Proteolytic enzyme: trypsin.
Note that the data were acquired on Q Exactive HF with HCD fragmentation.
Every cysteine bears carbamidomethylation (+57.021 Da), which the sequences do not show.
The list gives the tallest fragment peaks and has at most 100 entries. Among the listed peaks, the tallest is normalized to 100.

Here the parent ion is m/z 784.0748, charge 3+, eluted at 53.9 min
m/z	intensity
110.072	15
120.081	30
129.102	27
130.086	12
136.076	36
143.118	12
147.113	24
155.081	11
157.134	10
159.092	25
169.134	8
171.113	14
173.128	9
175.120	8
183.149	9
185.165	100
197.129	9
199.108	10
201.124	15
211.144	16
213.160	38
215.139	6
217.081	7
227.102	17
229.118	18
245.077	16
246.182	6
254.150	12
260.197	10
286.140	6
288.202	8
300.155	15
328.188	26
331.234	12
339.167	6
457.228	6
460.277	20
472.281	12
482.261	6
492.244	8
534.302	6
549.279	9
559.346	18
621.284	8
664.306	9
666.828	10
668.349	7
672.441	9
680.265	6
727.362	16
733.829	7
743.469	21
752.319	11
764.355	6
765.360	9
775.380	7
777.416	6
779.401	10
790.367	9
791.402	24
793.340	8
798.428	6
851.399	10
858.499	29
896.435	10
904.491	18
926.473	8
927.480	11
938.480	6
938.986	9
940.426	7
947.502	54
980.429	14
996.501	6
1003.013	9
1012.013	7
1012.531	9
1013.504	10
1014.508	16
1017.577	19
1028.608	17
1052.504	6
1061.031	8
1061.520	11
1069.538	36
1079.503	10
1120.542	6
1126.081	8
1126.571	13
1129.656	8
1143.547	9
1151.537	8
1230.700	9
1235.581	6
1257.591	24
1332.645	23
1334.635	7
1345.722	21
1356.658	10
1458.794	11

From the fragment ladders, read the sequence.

Precursor m/z 784.0748, charge 3+, neutral mass 2349.203 Da.

Starting from water plus a proton (19.018), the y series reads from the C-terminus:
y1 147.113: +128.095 = K
y2 260.197: +113.084 = L/I
y3 331.234: +71.037 = A
y4 460.277: +129.043 = E
y5 559.346: +99.069 = V
y6 672.441: +113.095 = L/I
y7 743.469: +71.028 = A
y8 858.499: +115.030 = D
y10 1028.608: +170.109 = a gap that could be A + V, or G + L/I
y11 1129.656: +101.048 = T
y12 1230.700: +101.044 = T
y13 1345.722: +115.022 = D
y14 1458.794: +113.072 = L/I
Step from the final y ion to the whole peptide (MH+): 891.42 = a stretch that the mass alone does not identify

Series: b; read from: N-terminus; start: a proton (1.007):
b2 213.160: +212.153 = a gap that could be L/I + V
b3 328.188: +115.028 = D
b4 457.228: +129.040 = E
b? 1120.542: +663.314 = a stretch that the mass alone does not identify

The complement of y 1458.794 lies 435.20 from b 457.228: a stretch that the mass alone does not identify

Sequence with mass gaps: (212.153 Da)DE(435.20 Da)LDTT(170.109 Da)DALVEALK. L stands for leucine or isoleucine, which have the same mass.

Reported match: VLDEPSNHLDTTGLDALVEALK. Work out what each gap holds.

Gap 212.153 -> VL (212.152)
Gap 435.20 -> PSNH (435.187)
Gap 170.109 -> GL (170.106)
The whole peptide comes to 2349.206 Da, against 2349.203 measured.

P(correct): 99%
Matched peaks: 147.113 [y1], 260.197 [y2], 331.234 [y3], 460.277 [y4], 559.346 [y5], 672.441 [y6], 743.469 [y7], 858.499 [y8], 1028.608 [y10], 1129.656 [y11], 1230.700 [y12], 1345.722 [y13], 1458.794 [y14], 798.428 [y15(2+)], 947.502 [y18(2+)], 1012.013 [y19(2+)], 1069.538 [y20(2+)], 1126.081 [y21(2+)], 213.160 [b2], 328.188 [b3], 457.228 [b4], 1120.542 [b10], 896.435 [b17(2+)], 129.102 [y1-18], 130.086 [y1-17], 938.986 [y18-17(2+)], 1003.013 [y19-18(2+)], 1061.031 [y20-17(2+)], 185.165 [a2], 143.118 [GL-28 internal], 171.113 [GL internal], 199.108 [EP-28 internal], 201.124 [LD-28 internal], 217.081 [DT internal], 227.102 [EP internal], 229.118 [LD internal], 245.077 [DE internal], 286.140 [GLD internal], 300.155 [LDA internal], 549.279 [PSNHL internal], 664.306 [PSNHLD internal], 110.072 [H immonium]